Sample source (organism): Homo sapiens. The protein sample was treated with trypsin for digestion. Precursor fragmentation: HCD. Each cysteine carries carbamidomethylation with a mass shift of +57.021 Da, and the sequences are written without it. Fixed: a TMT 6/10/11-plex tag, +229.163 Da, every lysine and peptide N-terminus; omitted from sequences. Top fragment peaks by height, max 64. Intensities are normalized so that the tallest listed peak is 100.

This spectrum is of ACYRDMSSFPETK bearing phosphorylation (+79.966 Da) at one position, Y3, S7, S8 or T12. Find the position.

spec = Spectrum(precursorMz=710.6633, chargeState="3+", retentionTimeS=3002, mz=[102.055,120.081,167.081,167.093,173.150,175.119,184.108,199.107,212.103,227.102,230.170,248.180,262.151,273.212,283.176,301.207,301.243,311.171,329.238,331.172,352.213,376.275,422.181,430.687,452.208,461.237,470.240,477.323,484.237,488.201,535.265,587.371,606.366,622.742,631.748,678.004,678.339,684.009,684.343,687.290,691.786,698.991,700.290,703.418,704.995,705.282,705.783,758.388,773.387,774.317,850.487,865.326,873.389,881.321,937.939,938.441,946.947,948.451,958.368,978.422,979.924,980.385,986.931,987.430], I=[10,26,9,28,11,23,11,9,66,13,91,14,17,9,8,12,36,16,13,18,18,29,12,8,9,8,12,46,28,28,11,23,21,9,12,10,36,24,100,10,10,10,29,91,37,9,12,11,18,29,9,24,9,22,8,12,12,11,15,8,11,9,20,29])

Localized to Y3: ACY[Phospho]RDMSSFPETK. There is a fit between b4++ at 430.687 and b5++ at 488.201 and Y3, and none between b4++ at 430.687 and b5++ at 488.201 and S7. There is a fit between b4++ at 430.687 and b5++ at 488.201 and Y3, and none between b4++ at 430.687 and b5++ at 488.201 and S8. A modification at Y3 accounts for y2 at 477.323, b5++ at 488.201 and y4 at 703.418, whereas one at T12 does not.

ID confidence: 99%
Identified fragments:
703.418	y4
230.170	intact tag
477.323	y2
704.995	prec-NH3+++
376.275	y1
488.201	b5++
120.081	Imm-F
606.366	y3
352.213	y4++
958.368	b5-NH3
301.207	b1
631.748	b8-H2O++
705.783	b9-H2O++ M+1
678.004	prec-H3PO4+++
102.055	Imm-E
850.487	y5
705.282	b9-H2O++
273.212	a1
461.237	b2
430.687	b4++